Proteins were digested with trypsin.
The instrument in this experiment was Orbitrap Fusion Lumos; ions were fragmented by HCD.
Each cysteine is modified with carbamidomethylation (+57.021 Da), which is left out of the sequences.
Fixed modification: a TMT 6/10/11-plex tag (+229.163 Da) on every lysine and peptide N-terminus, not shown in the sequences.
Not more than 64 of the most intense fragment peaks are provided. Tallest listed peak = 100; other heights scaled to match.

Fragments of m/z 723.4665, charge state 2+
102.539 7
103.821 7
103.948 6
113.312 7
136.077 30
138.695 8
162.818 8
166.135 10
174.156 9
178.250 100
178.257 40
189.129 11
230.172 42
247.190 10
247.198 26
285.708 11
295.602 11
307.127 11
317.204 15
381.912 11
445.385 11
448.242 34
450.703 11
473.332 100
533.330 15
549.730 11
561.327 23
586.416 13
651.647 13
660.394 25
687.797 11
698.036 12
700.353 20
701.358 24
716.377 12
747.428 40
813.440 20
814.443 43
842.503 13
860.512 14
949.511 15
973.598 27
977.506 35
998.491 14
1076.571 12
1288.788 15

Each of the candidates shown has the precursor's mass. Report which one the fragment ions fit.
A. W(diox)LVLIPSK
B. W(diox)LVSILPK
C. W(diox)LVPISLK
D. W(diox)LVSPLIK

B
Ion types: b and y; matched: 3 for A, 8 for B, 3 for C and 4 for D.

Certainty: fairly high, 90%
Explained peaks:
m/z 473.332: y2
m/z 230.172: cleaved tag
m/z 747.428: b4
m/z 448.242: b1
m/z 973.598: b6
m/z 660.394: b3
m/z 561.327: b2
m/z 533.330: a2
m/z 860.512: b5
m/z 842.503: b5-18
m/z 586.416: y3